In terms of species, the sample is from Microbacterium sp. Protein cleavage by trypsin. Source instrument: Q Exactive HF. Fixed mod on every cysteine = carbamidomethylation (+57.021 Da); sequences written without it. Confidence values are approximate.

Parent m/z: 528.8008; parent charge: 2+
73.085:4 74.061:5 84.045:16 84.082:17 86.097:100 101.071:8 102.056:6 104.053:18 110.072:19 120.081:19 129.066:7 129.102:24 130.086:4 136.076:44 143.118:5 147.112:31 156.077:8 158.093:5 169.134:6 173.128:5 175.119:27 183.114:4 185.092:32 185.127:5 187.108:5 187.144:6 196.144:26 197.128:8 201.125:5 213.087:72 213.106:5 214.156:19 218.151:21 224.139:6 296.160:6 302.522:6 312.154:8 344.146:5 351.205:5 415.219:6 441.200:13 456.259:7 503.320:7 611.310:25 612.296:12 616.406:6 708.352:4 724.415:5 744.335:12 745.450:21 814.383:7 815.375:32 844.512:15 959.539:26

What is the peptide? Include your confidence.
#1 PDVEITAIAK - 99%

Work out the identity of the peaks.
m/z 147.112: y1
m/z 218.151: y2
m/z 503.320: y5
m/z 616.406: y6
m/z 745.450: y7
m/z 844.512: y8
m/z 959.539: y9
m/z 213.087: b2
m/z 312.154: b3
m/z 441.200: b4
m/z 129.102: y1-H2O
m/z 130.086: y1-NH3
m/z 201.125: y2-NH3
m/z 708.352: b7-H2O
m/z 185.092: a2
m/z 185.127: int. AI
m/z 344.146: int. DVE
m/z 415.219: int. EITA
m/z 74.061: Imm-T
m/z 84.045: Imm-E-H2O
m/z 84.082: Imm-K-NH3
m/z 86.097: Imm-L/I
m/z 102.056: Imm-E

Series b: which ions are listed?
b2, b3 and b4.